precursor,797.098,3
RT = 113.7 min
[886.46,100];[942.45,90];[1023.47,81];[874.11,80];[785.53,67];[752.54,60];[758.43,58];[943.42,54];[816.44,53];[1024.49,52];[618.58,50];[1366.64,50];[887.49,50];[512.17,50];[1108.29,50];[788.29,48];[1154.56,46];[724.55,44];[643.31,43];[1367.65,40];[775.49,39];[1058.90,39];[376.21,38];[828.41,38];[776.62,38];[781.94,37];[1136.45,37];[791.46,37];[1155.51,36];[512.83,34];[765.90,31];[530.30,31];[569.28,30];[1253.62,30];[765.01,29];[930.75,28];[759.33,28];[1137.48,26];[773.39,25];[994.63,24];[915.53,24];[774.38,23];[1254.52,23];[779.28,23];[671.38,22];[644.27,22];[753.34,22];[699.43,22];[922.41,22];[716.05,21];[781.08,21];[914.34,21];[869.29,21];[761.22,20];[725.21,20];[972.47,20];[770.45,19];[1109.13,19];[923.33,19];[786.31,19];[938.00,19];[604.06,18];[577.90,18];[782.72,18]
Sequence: (+229.16)-LELNENPDVLHQDIQQVR (fairly confident)
Elemental formula: C100[13C]4H170N29[15N]O34
Calculated monoisotopic mass: 2388.2600 Da
Cleavages seen: 13 of 17
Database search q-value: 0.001
From protein: Clavesin-1 (CLVS1, Q8IUQ0)
Measured neutral mass: 2388.272 Da
Residues whose order the peaks leave open: L1-N4, P7-D8
Fragment annotation: 512.17 = y4-H2O or y8++, 530.30 = y4, 569.28 = y9++, 577.90 = b8++, 618.58 = y10++, 643.31 = y5, 644.27 = y5 isotope, 671.38 = a4, 699.43 = b4, 724.55 = y12++, 752.54 = b11++, 758.43 = y6, 759.33 = y6 isotope, 816.44 = b12++, 828.41 = b5, 874.11 = b13++, 886.46 = y7, 887.49 = y7 isotope, 930.75 = b14++, 942.45 = b6, 943.42 = b6 isotope, 994.63 = b15++, 1023.47 = y8, 1024.49 = y8 isotope, 1058.90 = b16++, 1108.29 = b17++, 1136.45 = y9 or b8-H2O, 1154.56 = b8, 1155.51 = b8 isotope, 1253.62 = b9, 1254.52 = b9 isotope, 1366.64 = b10, 1367.65 = b10 isotope

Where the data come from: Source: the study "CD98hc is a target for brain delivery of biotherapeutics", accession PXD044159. The sample analysed here came from Homo sapiens. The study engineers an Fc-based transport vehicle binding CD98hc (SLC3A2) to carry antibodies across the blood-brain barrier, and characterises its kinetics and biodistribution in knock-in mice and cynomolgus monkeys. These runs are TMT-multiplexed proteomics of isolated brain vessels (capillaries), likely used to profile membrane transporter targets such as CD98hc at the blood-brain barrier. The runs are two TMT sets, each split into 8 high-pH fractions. The proteins were cleaved with trypsin. Spectra were recorded on Orbitrap Fusion using CID fragmentation. Low-resolution MS/MS; allow 0.5 m/z on fragment masses.